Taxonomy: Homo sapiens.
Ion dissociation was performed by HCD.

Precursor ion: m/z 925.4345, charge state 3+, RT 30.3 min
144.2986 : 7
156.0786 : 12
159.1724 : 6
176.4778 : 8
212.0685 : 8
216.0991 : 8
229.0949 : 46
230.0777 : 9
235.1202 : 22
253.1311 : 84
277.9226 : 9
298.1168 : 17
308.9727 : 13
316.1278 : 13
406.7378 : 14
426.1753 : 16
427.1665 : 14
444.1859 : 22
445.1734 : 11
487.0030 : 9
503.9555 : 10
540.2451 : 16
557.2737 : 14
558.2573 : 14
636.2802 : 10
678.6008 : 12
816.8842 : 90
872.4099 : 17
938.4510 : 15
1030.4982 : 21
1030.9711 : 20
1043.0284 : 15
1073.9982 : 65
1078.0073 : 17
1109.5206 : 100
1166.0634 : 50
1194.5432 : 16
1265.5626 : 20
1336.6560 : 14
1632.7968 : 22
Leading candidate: NNSQIASGQNQPQAAAGSHQLSM[Oxidation]GQPH - 90%
Modifications: oxidation on M23 | Elemental formula: C111H176N40O42S | Bond coverage: 11 of 26 | Protein: Rho GTPase-activating protein 17 (ARHGAP17, Q68EM7) | Taxon: Homo sapiens | Residues whose order the peaks leave open: G8-Q11, P12-A15, G17-Q25
Fragment matches:
144.2986 : 7 = ?
156.0786 : 12 = y1
159.1724 : 6 = ?
176.4778 : 8 = ?
212.0685 : 8 = b2-NH3
216.0991 : 8 = internal SQ
229.0949 : 46 = b2
230.0777 : 9 = ?
235.1202 : 22 = y2-H2O
253.1311 : 84 = y2
277.9226 : 9 = ?
298.1168 : 17 = b3-H2O
308.9727 : 13 = ?
316.1278 : 13 = b3
406.7378 : 14 = ?
426.1753 : 16 = b4-H2O
427.1665 : 14 = b4-NH3
444.1859 : 22 = b4
445.1734 : 11 = ?
487.0030 : 9 = ?
503.9555 : 10 = ?
540.2451 : 16 = b5-NH3
557.2737 : 14 = b5
558.2573 : 14 = ?
636.2802 : 10 = ?
678.6008 : 12 = ?
816.8842 : 90 = y16++
872.4099 : 17 = y17-NH3++
938.4510 : 15 = ?
1030.4982 : 21 = y20++
1030.9711 : 20 = ?
1043.0284 : 15 = ?
1073.9982 : 65 = y21++
1078.0073 : 17 = ?
1109.5206 : 100 = y22++
1166.0634 : 50 = y23++
1194.5432 : 16 = y11
1265.5626 : 20 = y12
1336.6560 : 14 = ?
1632.7968 : 22 = y16